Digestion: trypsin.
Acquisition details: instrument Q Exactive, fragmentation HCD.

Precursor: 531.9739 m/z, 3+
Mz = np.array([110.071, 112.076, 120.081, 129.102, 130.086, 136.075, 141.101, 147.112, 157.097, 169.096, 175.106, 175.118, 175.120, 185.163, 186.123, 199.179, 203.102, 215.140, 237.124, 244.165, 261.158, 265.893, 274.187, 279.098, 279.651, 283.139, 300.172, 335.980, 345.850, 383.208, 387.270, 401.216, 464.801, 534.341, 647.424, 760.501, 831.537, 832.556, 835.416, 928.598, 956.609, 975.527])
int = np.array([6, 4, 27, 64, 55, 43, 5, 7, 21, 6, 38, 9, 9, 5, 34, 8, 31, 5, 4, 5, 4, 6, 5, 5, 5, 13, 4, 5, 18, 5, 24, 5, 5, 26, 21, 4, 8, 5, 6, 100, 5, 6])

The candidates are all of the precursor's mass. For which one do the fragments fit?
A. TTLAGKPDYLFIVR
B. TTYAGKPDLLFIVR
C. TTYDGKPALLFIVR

TTYDGKPALLFIVR (C).

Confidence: secure
Annotated peaks: y8 928.598; immonium Y 136.075; a2 175.106; internal-GK 186.123; b2 203.102; immonium F 120.081; y4 534.341; y3 387.270; y5 647.424; y1 175.118; y7 831.537; internal-PA 169.096; internal-PA-CO 141.101; internal-YD 279.098; y8(2+) 464.801; y2 274.187; y6 760.501; internal-LF 261.158